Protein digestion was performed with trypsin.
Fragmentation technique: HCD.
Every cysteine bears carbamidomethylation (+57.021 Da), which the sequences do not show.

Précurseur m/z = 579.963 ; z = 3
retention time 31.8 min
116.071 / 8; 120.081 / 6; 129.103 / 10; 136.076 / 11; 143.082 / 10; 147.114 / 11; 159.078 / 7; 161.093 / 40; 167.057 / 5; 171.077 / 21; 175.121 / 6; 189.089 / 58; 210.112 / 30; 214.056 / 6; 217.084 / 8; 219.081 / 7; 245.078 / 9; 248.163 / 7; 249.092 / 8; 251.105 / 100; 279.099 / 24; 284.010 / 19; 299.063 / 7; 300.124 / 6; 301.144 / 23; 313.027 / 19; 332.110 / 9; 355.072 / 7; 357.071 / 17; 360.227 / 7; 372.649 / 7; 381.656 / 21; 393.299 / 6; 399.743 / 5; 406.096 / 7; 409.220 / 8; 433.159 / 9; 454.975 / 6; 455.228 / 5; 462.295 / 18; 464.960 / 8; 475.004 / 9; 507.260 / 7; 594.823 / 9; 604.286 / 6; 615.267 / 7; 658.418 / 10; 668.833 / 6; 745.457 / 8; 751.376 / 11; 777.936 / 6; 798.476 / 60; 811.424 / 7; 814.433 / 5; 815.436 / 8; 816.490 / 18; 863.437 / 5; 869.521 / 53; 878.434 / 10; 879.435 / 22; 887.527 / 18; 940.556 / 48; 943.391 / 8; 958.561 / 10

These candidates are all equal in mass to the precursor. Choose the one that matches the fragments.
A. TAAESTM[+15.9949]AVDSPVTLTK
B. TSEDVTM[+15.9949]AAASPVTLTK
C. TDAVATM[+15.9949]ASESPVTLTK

The answer is TSEDVTM[+15.9949]AAASPVTLTK, option B.

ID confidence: 99%
Labelled peaks: y2-NH3(2+) (116.071), y1-H2O (129.103), internal AA (143.082), y1 (147.114), internal AS (159.078), a2 (161.093), b2-H2O (171.077), b2 (189.089), internal SE (217.084), internal M[+15.9949]A (219.081), internal ED (245.078), y2 (248.163), internal TM[+15.9949] (249.092), b3-H2O (300.124), internal SED (332.110), y8-H2O(2+) (399.743), b4 (433.159), y4 (462.295), y12-H2O(2+) (594.823), b6-H2O (615.267), y6 (658.418), y7 (745.457), y8-H2O (798.476), y8 (816.490), y9-H2O (869.521), y9 (887.527), y10-H2O (940.556), y10 (958.561)